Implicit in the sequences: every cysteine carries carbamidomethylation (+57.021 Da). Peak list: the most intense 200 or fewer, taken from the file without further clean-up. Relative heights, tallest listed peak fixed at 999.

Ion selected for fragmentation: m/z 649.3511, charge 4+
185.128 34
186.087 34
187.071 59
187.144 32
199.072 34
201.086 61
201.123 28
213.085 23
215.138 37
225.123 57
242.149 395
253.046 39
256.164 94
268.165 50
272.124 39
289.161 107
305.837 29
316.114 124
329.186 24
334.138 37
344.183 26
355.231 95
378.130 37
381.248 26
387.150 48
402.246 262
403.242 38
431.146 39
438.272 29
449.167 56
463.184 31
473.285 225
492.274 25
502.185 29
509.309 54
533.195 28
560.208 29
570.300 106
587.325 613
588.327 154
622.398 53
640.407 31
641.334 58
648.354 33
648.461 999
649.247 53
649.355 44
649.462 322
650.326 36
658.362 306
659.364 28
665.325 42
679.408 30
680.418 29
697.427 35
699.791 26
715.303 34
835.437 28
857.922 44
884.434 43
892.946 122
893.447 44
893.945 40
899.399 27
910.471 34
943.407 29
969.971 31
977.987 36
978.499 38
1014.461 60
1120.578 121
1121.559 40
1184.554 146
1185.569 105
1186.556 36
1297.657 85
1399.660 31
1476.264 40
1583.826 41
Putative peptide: LQLATIGIADIDHLFSDLANALNR (confidence 90%)
Mods: none
Elemental formula: C115H188N32O36
Backbone bonds with an ion: 11 of 23
Source protein: Uncharacterized protein (NEMVEDRAFT_v1g240580, A7RTJ6)
Location: 330-353
Organism: Nematostella vectensis
Precursor neutral mass: 2593.375 Da
Labelled peaks: 185.128 int. LA, 186.087 int. AN, 187.071 int. AD, 187.144 int. TI-CO, 215.138 int. TI, 225.123 b2-NH3, 242.149 b2, 289.161 y2, 355.231 b3, 402.246 y3, 473.285 y4, 509.309 b5-H2O, 570.300 y5-NH3, 587.325 y5, 588.327 y5 iso1, 622.398 b6-H2O, 640.407 b6, 641.334 y6-NH3, 649.355 precursor^4, 658.362 y6, 659.364 y6 iso1, 679.408 b7-H2O, 697.427 b7, 884.434 y16-NH3^2, 892.946 y16^2, 893.447 y16^2 iso1, 893.945 y16^2 iso2, 977.987 y18^2, 1120.578 y10

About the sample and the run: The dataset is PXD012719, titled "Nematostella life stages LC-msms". The sample is from Nematostella vectensis. Digestion enzyme: trypsin. Spectra were acquired by HCD fragmentation; the instrument was Q Exactive.